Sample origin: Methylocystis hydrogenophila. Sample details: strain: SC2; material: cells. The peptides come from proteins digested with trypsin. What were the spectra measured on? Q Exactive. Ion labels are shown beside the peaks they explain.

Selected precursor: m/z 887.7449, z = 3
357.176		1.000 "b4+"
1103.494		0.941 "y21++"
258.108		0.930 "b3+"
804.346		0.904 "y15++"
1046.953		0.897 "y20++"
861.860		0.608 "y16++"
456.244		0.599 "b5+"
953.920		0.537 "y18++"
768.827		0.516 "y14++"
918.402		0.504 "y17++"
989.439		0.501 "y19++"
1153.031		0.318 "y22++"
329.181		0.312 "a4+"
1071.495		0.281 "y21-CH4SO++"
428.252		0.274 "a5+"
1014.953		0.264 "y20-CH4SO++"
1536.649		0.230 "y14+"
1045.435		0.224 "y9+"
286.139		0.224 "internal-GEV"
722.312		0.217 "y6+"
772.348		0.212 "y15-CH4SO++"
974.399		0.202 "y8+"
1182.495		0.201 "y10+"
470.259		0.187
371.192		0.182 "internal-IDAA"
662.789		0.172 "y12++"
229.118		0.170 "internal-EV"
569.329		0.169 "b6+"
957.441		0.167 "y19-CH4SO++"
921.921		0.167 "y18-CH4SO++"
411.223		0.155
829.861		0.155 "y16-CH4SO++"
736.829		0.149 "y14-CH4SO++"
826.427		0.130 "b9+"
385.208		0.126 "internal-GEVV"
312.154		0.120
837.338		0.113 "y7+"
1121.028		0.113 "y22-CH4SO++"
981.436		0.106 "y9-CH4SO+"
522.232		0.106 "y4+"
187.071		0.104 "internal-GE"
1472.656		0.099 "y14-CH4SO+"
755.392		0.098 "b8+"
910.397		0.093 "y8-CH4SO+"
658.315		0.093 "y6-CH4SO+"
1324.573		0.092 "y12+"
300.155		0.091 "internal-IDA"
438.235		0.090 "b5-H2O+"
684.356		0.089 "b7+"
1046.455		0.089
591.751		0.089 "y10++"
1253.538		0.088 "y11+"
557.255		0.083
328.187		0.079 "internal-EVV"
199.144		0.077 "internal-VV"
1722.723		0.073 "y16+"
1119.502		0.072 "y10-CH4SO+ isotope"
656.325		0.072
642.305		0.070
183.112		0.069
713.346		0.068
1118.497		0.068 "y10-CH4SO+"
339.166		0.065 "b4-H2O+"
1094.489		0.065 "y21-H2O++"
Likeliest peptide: AGEVVIDAAIDAPDAAHAHDAEAM[Oxidation]ER
Probability: 99%
Formula: C110H173N33O42S | Theoretical neutral mass: 2660.2137 Da | Intensity explained: 94% | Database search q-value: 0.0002 | Neutral mass: 2660.213 Da | Stretches of unproven order: A1-E3, P13-D14, A21-E22, A23-R26